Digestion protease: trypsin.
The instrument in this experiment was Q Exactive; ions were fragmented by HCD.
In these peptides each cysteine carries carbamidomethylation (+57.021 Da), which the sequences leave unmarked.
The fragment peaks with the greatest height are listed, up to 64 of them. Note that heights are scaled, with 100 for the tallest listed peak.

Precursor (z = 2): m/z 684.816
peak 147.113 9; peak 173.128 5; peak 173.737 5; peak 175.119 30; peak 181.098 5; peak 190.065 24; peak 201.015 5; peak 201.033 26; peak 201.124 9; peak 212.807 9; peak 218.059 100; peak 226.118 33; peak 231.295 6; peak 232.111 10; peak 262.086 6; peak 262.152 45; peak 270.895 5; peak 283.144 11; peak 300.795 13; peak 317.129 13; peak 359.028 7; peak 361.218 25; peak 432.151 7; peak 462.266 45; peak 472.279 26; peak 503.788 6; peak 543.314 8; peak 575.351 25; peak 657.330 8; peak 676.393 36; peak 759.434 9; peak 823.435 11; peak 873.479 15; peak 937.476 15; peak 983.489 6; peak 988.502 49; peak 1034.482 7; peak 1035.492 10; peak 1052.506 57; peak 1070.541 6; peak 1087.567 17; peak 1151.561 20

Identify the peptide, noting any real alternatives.
GCVDNM(ox)TLTVSR, near certain

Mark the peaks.
173.128	internal-TV-CO
175.119	y1
190.065	a2
201.124	internal-TV
218.059	b2
262.086	internal-NM(ox)
262.152	y2
317.129	b3
361.218	y3
432.151	b4
462.266	y4
575.351	y5
676.393	y6
759.434	y7-CH4SO
823.435	y7
873.479	y8-CH4SO
937.476	y8
988.502	y9-CH4SO
1034.482	y9-H2O
1035.492	y9-NH3
1052.506	y9
1087.567	y10-CH4SO
1151.561	y10

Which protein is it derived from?
PDZ and LIM domain protein 1 (Pdlim1, P52944), residues 72 to 83.

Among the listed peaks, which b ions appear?
b2, b3 and b4.

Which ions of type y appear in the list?
y1, y2, y3, y4, y5, y6, y7, y8, y9 and y10.